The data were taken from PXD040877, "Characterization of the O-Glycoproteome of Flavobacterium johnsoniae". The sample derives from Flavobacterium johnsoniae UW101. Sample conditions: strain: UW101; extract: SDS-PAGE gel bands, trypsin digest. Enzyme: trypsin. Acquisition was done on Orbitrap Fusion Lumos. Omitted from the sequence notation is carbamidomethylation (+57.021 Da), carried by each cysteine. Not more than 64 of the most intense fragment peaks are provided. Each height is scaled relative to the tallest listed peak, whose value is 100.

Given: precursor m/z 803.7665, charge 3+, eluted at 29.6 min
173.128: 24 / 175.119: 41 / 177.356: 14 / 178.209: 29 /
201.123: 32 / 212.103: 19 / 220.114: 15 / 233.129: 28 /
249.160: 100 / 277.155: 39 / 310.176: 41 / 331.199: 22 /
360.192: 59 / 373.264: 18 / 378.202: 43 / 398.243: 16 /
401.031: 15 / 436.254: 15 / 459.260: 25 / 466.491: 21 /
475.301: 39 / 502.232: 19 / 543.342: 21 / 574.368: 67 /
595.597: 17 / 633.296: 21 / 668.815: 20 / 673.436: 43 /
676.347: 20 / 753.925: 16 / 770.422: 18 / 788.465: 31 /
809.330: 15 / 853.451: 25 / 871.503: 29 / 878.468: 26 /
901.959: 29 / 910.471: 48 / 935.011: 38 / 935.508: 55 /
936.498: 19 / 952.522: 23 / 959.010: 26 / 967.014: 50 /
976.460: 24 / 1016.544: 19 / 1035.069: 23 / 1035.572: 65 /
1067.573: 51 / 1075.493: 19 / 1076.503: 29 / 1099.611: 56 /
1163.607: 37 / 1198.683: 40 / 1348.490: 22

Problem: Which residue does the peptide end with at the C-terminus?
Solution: Arginine (R)

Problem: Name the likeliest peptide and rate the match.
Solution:
1. LYTVINNSNKVEVM[Oxidation]DVVTAKR, almost certain, 99%

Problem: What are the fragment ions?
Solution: 173.128 TV-CO internal, 175.119 y(1), 201.123 TV internal, 249.160 a(2), 277.155 b(2), 360.192 b(3)-H2O, 378.202 b(3), 459.260 b(4)-H2O, 475.301 y(4), 574.368 y(5), 673.436 y(6), 788.465 y(7), 853.451 y(15) 2+, 871.503 y(8)-CH4SO, 878.468 y(16)-CH4SO 2+, 901.959 y(16)-NH3 2+, 910.471 y(16) 2+, 935.011 y(17)-CH4SO 2+, 935.508 y(8), 967.014 y(17) 2+, 1016.544 y(18) 2+, 1099.611 y(10)-CH4SO, 1163.607 y(10), 1198.683 y(11)-CH4SO